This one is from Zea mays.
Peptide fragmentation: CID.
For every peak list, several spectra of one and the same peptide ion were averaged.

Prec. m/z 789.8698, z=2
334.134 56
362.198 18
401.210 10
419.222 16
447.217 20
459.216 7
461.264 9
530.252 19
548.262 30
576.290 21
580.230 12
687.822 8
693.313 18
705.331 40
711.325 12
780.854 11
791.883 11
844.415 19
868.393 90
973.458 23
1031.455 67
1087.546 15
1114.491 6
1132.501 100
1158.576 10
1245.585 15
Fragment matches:
- 362.198: y3 +NTK
- 461.264: y4 +V
- 576.290: y5 +D
- 705.331: y6 +E
- 868.393: y7 +Y
- 1031.455: y8 +Y
- 1132.501: y9 +T
- 1245.585: y10 +I
- 334.134: b3 +ADF
- 447.217: b4 +I
- 548.262: b5 +T
- 711.325: b6 +Y
- 1114.491: y9-H2O
- 687.822: y11-H2O²⁺
- 530.252: b5-H2O
- 693.313: b6-H2O
- 419.222: a4
- 780.854: p-H2O²⁺
Likeliest peptide: ADFITYYEDVNTK
How sure: 99%
Lower-ranked matches: nothing close
Molecular formula: C72H103N15O25